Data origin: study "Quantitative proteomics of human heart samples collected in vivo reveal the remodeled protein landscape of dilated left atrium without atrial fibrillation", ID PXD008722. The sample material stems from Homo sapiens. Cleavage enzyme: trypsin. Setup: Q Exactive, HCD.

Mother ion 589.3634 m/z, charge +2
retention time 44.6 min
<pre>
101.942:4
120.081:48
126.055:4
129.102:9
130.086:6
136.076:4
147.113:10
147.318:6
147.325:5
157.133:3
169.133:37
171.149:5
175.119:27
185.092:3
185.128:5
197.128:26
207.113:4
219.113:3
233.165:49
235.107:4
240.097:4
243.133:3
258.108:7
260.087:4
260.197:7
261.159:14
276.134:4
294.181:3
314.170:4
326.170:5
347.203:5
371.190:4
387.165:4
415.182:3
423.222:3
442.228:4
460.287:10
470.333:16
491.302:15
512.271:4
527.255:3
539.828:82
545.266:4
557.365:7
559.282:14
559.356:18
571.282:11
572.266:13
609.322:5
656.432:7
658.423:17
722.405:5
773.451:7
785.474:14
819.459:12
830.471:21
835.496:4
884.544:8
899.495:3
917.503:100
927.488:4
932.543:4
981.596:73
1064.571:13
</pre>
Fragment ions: y1-H2O at 129.102; y1-NH3 at 130.086; y1 at 147.113; a2 at 169.133; b2 at 197.128; y2 at 260.197; b3 at 294.181; int PVQ(+0.98) at 326.170; int PPVQ(+0.98) at 423.222; y4 at 470.333; y9^2 at 491.302; int PVQ(+0.98)VS at 512.271; y10^2 at 539.828; y5 at 557.365; int PPVQ(+0.98)VS at 609.322; y6 at 656.432; y7 at 785.474; y8 at 884.544; y9 at 981.596
Interpretation: VPPVQ(+0.98)VSPLIK (very strong, 99%)
PTMs: deamidation on Q5 | Chemical formula: C56H96N12O15 | Monoisotopic mass: 1176.7118 Da | Precursor error: +0.4 ppm | Cleavages seen: 9 of 10 | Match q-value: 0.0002 | Organism: Homo sapiens | Order not shown by the fragments: P8-L9